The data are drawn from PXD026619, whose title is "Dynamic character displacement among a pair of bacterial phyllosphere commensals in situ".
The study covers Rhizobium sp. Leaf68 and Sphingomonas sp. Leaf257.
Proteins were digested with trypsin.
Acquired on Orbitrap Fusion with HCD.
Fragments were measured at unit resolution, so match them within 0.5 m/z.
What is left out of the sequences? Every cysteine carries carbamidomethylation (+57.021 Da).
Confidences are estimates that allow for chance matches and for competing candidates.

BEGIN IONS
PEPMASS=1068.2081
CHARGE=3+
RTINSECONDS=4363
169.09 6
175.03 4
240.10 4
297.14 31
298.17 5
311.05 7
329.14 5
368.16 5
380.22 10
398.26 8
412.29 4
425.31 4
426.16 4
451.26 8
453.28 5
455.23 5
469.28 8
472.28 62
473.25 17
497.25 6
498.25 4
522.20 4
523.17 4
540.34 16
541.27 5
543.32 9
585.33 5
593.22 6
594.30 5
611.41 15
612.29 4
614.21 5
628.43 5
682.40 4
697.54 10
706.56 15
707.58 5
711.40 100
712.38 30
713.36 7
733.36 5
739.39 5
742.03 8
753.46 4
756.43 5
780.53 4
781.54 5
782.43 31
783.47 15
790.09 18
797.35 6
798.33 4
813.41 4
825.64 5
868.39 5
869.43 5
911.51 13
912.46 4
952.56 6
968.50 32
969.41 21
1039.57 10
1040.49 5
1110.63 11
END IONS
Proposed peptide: QSLADLGATLNQQAAAAPAQTAAAGEAPAAPAER
Chance of being right: 0.90
Could also be: none close
PTMs: none
Molecular formula: C134H220N42O49
Precursor mass error: +0.3 ppm
Intensity explained: 62%
Backbone bonds with an ion: 13 of 33
Source protein: Small ribosomal subunit protein uS9 (rpsI, A0A147JAZ4)
Peaks accounted for: y4 at 472.28; y5 at 543.32; y7 at 711.40; y8 at 782.43; y9 at 911.51; y10 at 968.50; y11 at 1039.57; y12 at 1110.63; y17^2 at 790.09; y18^2 at 825.64; b3 at 329.14; b6 at 628.43; b8 at 756.43; y4-NH3 at 455.23; b5-H2O at 497.25; b6-NH3 at 611.41; b8-NH3 at 739.39; y4 M+1 at 473.25; b6-NH3 M+1 at 612.29; y7 M+1 at 712.38; y8 M+1 at 783.47; y9 M+1 at 912.46; y10 M+1 at 969.41; y11 M+1 at 1040.49